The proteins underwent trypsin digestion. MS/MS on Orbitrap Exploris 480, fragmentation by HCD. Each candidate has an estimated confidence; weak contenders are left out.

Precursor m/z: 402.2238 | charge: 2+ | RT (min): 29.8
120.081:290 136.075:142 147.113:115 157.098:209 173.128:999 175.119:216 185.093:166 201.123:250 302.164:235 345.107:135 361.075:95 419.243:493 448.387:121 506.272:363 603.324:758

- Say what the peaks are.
  y1 +R (175.119), y3 +PF (419.243), y4 +S (506.272), y5 +P (603.324), y5++ (302.164), b2 +SI (201.123), a2 (173.128), int(PS-CO) (157.098), int(PS) (185.093), immonium F (120.081)

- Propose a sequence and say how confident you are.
  - SIPSPFR [95%]

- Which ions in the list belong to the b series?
  b2.

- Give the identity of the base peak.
  That's a2 at m/z 173.128, in other words the first 2 residues (SI), charge 1+, minus CO.